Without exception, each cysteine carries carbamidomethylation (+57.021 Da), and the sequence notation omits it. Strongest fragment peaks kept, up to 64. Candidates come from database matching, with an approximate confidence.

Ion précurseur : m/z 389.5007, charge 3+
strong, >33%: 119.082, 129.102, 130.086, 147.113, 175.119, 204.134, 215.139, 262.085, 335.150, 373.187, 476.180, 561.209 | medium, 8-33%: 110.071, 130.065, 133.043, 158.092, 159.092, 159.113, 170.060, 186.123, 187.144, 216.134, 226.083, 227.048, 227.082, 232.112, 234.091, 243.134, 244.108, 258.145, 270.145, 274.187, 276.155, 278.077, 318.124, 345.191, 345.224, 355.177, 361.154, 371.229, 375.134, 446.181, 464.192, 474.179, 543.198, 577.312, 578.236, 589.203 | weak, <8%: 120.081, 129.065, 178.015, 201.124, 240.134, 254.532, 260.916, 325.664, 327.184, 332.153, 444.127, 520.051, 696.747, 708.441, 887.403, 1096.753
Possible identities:
- TCVDINECR (prob. 99%)
Elemental formula: C44H75N15O18S2
Monoisotopic mass: 1165.4856 Da
Backbone bonds with an ion: 7 of 8
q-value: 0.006
Precursor neutral mass: 1165.480 Da
Peak identities:
175.119	y1
335.150	y2
464.192	y3
578.236	y4
262.085	b2
361.154	b3
476.180	b4
158.092	y1-NH3
318.124	y2-NH3
446.181	y3-H2O
561.209	y4-NH3
887.403	y7-H2O
234.091	a2
375.134	internal-CVD
133.043	imm. C(cam)

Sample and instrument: The digestion used trypsin. The instrument in this experiment was Q Exactive.